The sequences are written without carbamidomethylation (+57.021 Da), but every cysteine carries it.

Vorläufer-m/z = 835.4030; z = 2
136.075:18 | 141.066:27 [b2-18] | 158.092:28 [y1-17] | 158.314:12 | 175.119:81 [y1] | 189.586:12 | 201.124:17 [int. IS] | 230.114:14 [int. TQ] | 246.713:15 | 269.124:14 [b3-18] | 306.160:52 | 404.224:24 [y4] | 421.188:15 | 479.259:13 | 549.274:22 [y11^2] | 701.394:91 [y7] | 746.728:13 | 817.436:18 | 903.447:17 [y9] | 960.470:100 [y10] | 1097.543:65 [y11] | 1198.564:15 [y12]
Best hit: GTQNATHGSDSPISAAR (prob. 0.90)
PTMs: none; Chemical formula: C66H108N24O27; Calculated monoisotopic mass: 1668.7816 Da; Error: +5.9 ppm; Share of listed intensity explained: 75%; Bonds covered: 7 of 16; Protein's organism: Chlamydomonas reinhardtii; Termini: one end was not made by the enzyme; Residues whose order the peaks leave open: G1-A5, S9-D10, S11-I13, S14-A16

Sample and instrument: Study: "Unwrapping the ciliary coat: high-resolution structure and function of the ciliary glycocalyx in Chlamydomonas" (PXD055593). The sample was taken from Chlamydomonas reinhardtii. Recorded for this sample: strain: M32; genotype: wild type; material: isolated cilia. Proteins were digested with trypsin. Data were collected with HCD fragmentation on Q Exactive HF.